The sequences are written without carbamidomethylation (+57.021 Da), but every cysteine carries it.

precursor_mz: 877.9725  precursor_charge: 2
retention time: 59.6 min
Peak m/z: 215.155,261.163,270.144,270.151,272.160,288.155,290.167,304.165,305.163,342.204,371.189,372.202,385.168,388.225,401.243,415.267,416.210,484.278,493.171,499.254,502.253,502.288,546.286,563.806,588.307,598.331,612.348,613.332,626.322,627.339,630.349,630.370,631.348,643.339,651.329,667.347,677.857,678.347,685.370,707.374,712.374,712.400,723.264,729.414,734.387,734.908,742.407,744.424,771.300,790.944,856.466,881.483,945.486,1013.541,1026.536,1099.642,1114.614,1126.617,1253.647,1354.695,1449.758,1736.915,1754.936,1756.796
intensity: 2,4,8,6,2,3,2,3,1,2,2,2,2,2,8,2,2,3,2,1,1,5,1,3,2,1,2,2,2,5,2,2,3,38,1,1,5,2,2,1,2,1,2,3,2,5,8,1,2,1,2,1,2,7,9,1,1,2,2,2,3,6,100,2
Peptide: SSIITQVFHVPLEER
Match confidence: 99%
Competing matches: n/a
Modifications: none; Theoretical neutral mass: 1753.9363 Da; Share of listed intensity explained: 72%; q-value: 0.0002; Neutral mass: 1753.930 Da; Order not shown by the fragments: F8-H9, L12-E13, E14-R15
What each peak is: 270.14 -> b3-H2O, 288.16 -> b3, 304.17 -> y2, 401.24 -> b4, 484.28 -> b5-H2O, 502.29 -> b5, 546.29 -> y4, 626.32 -> y5-NH3, 627.34 -> y10 2+, 630.35 -> b6, 643.34 -> y5, 677.86 -> y11 2+, 712.40 -> b7-NH3, 729.41 -> b7, 734.39 -> y12 2+, 742.41 -> y6, 790.94 -> y13 2+, 1013.54 -> b9, 1026.54 -> y8, 1253.65 -> y10, 1354.70 -> y11, 1449.76 -> y12-H2O, 1754.94 -> precursor

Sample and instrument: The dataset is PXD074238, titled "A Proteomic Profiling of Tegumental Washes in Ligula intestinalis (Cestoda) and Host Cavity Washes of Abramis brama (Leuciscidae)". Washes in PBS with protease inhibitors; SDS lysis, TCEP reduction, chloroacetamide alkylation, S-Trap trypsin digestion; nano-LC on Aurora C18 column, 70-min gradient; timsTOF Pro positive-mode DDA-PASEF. Experimental condition: extract: PBS wash with protease inhibitors. Protein digestion was performed with trypsin. Mass spectrometer used: timsTOF Pro.